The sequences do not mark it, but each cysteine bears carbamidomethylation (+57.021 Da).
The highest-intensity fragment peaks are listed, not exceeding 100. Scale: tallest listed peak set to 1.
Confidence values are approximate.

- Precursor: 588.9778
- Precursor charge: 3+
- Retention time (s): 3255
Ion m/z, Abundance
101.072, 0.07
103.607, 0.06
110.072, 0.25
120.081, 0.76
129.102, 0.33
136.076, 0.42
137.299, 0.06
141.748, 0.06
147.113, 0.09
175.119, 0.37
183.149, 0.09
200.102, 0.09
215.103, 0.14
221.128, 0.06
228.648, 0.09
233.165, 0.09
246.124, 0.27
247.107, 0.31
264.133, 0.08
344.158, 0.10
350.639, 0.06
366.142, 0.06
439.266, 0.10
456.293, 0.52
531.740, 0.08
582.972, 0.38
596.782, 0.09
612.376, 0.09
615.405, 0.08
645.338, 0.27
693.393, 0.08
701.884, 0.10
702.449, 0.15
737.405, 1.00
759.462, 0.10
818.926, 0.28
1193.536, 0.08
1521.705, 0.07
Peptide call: QYALDRMQFGVPLAR 99%
PTMs: none; Molecular formula: C79H125N23O21S; Theoretical neutral mass: 1763.9141 Da; Intensity explained: 65%; Backbone bonds with an ion: 8 of 14; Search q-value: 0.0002; Protein match: Glutaryl-CoA dehydrogenase, mitochondrial (GCDH, Q92947); Protein positions: 314-328; Species: Homo sapiens; Measured neutral mass: 1763.912 Da; Stretches of unproven order: D5-Q8, G10-V11, P12-A14
Explained peaks: 101.072 is a1; 120.081 is imm(F); 136.076 is imm(Y); 175.119 is y1; 228.648 is y4++; 264.133 is a2; 439.266 is y4-NH3; 456.293 is y4; 582.972 is precursor-H2O+++; 596.782 is b10-H2O++; 612.376 is y6; 645.338 is y11++; 701.884 is y12++; 737.405 is y13++; 759.462 is y7; 818.926 is y14++; 1193.536 is b10-NH3

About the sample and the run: Sample species: Homo sapiens. The sample: run type: fraction series; material: kidney cortex biopsy, pooled; fraction: gel slice 15. Enzymatic digestion was performed using trypsin. Which instrument? Q Exactive HF.